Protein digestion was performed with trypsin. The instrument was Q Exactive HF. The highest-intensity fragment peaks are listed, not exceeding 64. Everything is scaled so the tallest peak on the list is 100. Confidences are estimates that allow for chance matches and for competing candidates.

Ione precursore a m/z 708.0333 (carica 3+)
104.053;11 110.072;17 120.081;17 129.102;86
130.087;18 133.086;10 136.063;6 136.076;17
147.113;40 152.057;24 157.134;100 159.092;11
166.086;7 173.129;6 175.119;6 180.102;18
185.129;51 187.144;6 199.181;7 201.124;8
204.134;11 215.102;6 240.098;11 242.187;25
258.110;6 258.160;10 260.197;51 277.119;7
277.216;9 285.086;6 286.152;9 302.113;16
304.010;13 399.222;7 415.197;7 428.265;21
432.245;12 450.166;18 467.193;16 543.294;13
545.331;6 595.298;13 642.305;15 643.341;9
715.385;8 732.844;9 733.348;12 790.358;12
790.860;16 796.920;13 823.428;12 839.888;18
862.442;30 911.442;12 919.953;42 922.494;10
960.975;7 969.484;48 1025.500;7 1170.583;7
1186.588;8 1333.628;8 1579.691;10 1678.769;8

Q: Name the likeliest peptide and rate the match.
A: AIVDMYNEKREEVLGDIK, probability 99%

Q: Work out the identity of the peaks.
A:
Imm-M: 104.053
y_1-H2O: 129.102
y_1-NH3: 130.087
Imm-Y: 136.076
y_1: 147.113
a_2: 157.134
b_2: 185.129
int. VD: 215.102
y_2-H2O: 242.187
y_2: 260.197
int. RE: 286.152
b_4: 399.222
int. REE: 415.197
y_4: 432.245
y_5: 545.331
y_12 2+: 715.385
y_13 2+: 796.920
y_14 2+: 862.442
y_15-NH3 2+: 911.442
y_15 2+: 919.953
y_16-NH3 2+: 960.975
y_16 2+: 969.484

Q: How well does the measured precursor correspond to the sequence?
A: The expected m/z is 708.0331, making the error +0.2 ppm.

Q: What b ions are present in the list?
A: b2 and b4.

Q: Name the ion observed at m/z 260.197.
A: m/z 260.197 is labelled y_2, which refers to the last 2 residues (IK), charge 1+.